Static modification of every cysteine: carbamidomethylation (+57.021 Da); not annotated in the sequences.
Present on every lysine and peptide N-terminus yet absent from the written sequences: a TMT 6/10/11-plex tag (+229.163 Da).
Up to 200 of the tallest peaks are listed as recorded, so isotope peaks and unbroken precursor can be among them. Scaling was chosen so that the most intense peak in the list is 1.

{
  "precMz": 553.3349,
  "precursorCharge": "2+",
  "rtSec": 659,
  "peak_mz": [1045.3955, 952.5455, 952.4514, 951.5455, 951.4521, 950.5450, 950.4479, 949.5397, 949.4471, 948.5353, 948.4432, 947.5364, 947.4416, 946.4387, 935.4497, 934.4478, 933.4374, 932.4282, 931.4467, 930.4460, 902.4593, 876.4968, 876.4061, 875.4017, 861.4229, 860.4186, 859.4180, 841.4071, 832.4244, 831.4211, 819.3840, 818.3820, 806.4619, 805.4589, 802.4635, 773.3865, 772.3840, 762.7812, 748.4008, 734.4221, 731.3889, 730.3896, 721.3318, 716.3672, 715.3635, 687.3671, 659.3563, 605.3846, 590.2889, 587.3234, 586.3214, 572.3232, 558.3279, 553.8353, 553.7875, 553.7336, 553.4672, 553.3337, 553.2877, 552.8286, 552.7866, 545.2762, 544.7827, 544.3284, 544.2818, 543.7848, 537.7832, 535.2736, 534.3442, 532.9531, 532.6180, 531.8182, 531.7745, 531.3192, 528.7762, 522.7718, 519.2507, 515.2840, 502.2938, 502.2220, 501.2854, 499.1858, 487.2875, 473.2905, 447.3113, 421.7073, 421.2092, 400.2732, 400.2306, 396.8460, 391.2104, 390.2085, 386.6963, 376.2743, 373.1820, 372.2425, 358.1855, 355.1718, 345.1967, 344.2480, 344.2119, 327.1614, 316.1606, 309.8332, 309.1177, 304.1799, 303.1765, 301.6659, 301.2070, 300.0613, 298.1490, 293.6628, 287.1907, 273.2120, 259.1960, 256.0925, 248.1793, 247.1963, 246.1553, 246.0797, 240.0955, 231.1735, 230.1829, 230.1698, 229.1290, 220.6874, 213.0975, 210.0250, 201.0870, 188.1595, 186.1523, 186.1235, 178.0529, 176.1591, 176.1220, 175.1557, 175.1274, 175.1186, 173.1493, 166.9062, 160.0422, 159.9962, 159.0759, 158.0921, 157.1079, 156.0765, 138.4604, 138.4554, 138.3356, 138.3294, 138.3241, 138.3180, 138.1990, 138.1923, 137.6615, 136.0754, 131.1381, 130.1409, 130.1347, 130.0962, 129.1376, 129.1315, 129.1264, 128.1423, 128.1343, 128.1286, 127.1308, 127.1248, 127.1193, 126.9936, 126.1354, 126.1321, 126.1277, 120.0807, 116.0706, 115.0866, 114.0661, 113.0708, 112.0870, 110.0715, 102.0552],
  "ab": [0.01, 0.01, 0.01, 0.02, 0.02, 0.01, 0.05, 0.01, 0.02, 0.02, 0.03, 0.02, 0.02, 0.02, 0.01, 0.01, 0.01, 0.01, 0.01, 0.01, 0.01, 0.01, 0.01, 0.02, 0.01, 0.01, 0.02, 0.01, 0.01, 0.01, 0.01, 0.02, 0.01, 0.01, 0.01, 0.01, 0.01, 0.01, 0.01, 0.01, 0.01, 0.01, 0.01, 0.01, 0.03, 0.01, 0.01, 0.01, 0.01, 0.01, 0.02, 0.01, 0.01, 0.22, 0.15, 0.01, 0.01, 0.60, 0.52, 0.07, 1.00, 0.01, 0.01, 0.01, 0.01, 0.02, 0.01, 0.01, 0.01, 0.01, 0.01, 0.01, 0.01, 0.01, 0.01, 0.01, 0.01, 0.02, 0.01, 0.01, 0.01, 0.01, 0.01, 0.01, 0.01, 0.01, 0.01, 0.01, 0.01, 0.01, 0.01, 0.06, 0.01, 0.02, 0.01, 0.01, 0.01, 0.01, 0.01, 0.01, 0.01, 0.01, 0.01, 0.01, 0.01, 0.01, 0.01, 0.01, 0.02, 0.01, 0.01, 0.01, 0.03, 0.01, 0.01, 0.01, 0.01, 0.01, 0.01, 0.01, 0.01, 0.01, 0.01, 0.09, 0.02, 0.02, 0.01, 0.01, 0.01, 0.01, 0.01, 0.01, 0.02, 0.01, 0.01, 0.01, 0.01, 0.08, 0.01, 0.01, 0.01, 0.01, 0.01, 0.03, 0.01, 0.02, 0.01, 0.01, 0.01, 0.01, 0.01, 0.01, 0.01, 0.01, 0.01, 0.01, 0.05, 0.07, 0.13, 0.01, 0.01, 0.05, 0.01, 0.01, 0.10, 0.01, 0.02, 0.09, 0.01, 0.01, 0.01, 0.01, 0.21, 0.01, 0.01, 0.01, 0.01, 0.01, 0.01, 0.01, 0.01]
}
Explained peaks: 553.3337 is prec++; 126.1277 is tag reporter; 130.1347 is tag reporter; 128.1343 is tag reporter; 127.1248 is tag reporter; 230.1698 is whole tag; 130.1409 is tag reporter; 129.1315 is tag reporter; 131.1381 is tag reporter; 301.2070 is b1; 376.2743 is y1; 127.1308 is tag reporter; 501.2854 is b3; 605.3846 is y4; 273.2120 is a1; 372.2425 is b2; 805.4589 is y6; 534.3442 is y3; 447.3113 is y2; 129.1376 is tag reporter; 572.3232 is b4; 734.4221 is y5; 102.0552 is imm E; 659.3563 is b5; 128.1286 is tag reporter; 344.2480 is a2; 231.1735 is whole tag isotope; 730.3896 is b6; 544.3284 is prec-H2O++; 806.4619 is y6 isotope; 129.1264 is tag reporter; 473.2905 is a3; 731.3889 is b6 isotope; 127.1193 is tag reporter; 126.1354 is tag reporter; 128.1423 is tag reporter; 502.2938 is b3 isotope; 126.1321 is tag reporter
Matches:
  AAEASAK 0.90
Precursor error: +0.7 ppm | Matched intensity: 33% | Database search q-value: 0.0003 | From protein: Amphi-Trp domain-containing protein (DQK91_00580, A0A6P1ZMD8) | Location: 121-127 | Taxon: Oceanidesulfovibrio marinus | Measured neutral mass: 1104.655 Da

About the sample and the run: The sample was taken from Oceanidesulfovibrio marinus. The sample: run type: fraction series; strain: CS1; material: cells. The digesting enzyme was trypsin. Run on Q Exactive Plus, fragmented with HCD.